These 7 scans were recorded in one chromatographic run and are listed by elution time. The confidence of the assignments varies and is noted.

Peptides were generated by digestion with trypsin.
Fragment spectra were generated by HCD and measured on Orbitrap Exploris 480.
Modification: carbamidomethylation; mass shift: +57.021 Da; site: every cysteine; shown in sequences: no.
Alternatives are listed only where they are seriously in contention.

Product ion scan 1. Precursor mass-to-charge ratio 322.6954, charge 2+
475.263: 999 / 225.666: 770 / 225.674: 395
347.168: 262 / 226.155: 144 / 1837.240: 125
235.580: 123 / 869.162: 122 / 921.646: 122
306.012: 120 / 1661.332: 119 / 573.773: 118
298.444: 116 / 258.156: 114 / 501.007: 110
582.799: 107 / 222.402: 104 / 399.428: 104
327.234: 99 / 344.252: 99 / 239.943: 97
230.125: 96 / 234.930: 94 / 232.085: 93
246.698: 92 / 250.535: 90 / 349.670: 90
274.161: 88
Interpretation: no confident match

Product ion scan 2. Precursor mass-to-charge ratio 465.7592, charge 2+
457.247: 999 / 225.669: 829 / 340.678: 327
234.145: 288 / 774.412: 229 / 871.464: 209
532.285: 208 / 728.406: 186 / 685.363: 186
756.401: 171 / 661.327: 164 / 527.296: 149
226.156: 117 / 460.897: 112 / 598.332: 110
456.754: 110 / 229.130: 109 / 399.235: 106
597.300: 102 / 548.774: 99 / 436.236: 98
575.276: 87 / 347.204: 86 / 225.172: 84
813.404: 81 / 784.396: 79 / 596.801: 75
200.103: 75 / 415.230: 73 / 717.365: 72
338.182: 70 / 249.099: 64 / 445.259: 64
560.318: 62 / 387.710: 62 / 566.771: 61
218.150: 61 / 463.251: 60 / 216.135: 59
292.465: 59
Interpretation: RIEQASAR
Posterior probability: 98%
Other candidates: none close
Formula: C37H67N15O13
Calculated mass: 929.5043 Da
Intensity explained: 46%
Bond coverage: 7 of 7
Order taken from the database: none
Fragment annotation: 200.10 (int(QA)), 229.13 (y2-NH3), 387.71 (y7²⁺), 399.24 (b3), 456.75 (precursor-H2O²⁺), 457.25 (precursor-NH3²⁺), 527.30 (b4), 532.29 (y5), 598.33 (b5), 661.33 (y6), 685.36 (b6), 728.41 (a7), 756.40 (b7), 774.41 (y7)

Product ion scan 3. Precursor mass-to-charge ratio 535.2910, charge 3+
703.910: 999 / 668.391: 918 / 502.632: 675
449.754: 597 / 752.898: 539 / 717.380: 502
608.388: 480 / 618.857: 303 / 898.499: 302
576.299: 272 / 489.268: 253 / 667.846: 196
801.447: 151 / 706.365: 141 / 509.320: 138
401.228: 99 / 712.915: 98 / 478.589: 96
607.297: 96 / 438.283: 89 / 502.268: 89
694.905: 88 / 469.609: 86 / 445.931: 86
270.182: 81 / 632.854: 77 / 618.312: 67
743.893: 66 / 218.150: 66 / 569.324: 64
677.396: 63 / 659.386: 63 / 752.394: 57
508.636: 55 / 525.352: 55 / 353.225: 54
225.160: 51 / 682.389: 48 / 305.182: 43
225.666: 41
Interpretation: VAVVRT[+79.9663]PPKSPSSAK
Posterior probability: 99%
Other candidates: none close
Formula: C67H119N20O23P
Calculated mass: 1602.8495 Da
Intensity explained: 86%
Bond coverage: 11 of 14
Order taken from the database: P8-K9, P11-S12, A14-K15
Fragment annotation: 218.15 (y2), 270.18 (b3), 305.18 (y3), 353.23 (b7-H3PO4²⁺), 401.23 (y8²⁺), 449.75 (y9²⁺), 478.59 (y13³⁺), 489.27 (y5), 502.27 (y14³⁺), 502.63 (precursor-H3PO4³⁺), 525.35 (b5), 569.32 (y11-H3PO4²⁺), 576.30 (y6), 608.39 (b6-H3PO4), 618.31 (y11²⁺), 618.86 (y12-H3PO4²⁺), 667.85 (y12²⁺), 668.39 (y13-H3PO4²⁺), 703.91 (y14-H3PO4²⁺), 706.37 (b6), 717.38 (y13²⁺), 743.89 (y14-H2O²⁺), 752.90 (y14²⁺), 801.45 (y8), 898.50 (y9)

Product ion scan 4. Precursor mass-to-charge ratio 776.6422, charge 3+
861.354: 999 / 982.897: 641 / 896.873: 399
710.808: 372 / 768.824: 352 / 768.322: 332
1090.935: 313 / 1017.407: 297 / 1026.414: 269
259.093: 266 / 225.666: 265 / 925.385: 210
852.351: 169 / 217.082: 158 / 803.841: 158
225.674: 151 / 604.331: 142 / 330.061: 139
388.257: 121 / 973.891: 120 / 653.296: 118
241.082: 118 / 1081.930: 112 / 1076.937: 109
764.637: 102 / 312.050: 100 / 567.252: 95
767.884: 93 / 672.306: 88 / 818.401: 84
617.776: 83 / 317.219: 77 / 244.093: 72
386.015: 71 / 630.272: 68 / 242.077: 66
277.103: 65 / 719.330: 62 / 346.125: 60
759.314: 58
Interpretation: unidentified

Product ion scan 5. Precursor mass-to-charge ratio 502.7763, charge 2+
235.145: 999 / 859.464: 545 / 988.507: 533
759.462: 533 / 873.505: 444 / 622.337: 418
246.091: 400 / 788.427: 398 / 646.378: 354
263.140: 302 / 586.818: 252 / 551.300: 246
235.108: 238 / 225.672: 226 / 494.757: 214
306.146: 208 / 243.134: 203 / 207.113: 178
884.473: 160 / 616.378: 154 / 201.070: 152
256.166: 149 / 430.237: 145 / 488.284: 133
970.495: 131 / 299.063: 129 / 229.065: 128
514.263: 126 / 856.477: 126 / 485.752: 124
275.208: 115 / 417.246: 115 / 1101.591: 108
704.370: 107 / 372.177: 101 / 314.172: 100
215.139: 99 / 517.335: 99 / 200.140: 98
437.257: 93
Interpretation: MNIEELKK
Posterior probability: 95%
Other candidates: none close
Formula: C43H77N11O14S
Calculated mass: 1003.5372 Da
Intensity explained: 26%
Bond coverage: 5 of 7
Order taken from the database: E5-L6
Fragment annotation: 229.07 (b2-NH3), 246.09 (b2), 275.21 (y2), 372.18 (int(IEE)), 437.26 (y7²⁺), 517.34 (y4), 646.38 (y5), 759.46 (y6), 856.48 (y7-NH3), 873.51 (y7)
Probable co-eluting peptide: VYAAIEAGDKAAAQK [z=3] - 263.14 (b2), 417.25 (y4), 488.28 (y5), 616.38 (y6), 788.43 (y8), 859.46 (y9), 988.51 (y10), 1101.59 (y11)

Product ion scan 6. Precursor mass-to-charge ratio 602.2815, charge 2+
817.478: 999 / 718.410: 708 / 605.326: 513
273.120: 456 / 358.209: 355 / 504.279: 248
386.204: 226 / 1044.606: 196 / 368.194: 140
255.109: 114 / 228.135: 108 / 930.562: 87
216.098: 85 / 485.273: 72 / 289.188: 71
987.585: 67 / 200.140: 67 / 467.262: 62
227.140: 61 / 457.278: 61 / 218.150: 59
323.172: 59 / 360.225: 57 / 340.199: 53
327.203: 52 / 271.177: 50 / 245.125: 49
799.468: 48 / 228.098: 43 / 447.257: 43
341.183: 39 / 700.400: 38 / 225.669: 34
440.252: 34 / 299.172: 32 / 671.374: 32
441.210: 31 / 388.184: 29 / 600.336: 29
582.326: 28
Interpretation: DGTYETIYNK
Posterior probability: 55%
Other candidates: none close
Fragment annotation: none
Probable co-eluting peptide: SAGGIVLTGSAAAK [z=2] - 216.10 (b3), 218.15 (y2), 273.12 (b4), 289.19 (y3), 360.23 (y4), 386.20 (b5), 447.26 (y5), 485.27 (b6), 504.28 (y6), 605.33 (y7), 718.41 (y8), 817.48 (y9), 930.56 (y10), 987.59 (y11), 1044.61 (y12)

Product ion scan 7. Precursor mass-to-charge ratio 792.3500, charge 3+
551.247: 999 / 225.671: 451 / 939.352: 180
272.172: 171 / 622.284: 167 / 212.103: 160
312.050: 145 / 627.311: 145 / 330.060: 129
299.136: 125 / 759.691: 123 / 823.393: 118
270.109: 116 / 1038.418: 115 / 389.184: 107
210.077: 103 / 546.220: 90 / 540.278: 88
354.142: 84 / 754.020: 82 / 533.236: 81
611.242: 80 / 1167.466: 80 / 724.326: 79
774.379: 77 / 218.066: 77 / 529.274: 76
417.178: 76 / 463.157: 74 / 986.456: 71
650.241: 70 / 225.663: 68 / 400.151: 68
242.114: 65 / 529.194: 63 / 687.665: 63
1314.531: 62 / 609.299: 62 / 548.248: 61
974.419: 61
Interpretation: TDHGAEIVYKS[+79.9663]PVVSGDTS[+79.9663]PR
Posterior probability: 35%
Other candidates: TDHGAEIVYKS[+79.9663]PVVS[+79.9663]GDTSPR, probability 25%; TDHGAEIVYKSPVVS[+79.9663]GDTS[+79.9663]PR, probability 15%; TDHGAEIVYKS[+79.9663]PVVSGDT[+79.9663]SPR, probability 5%
Fragment annotation for the first candidate: 272.17 (y2), 354.14 (b3), 400.15 (y7²⁺), 611.24 (b6), 724.33 (b7), 759.69 (precursor-H3PO4³⁺), 823.39 (b8), 974.42 (y17-NH3²⁺), 986.46 (b9)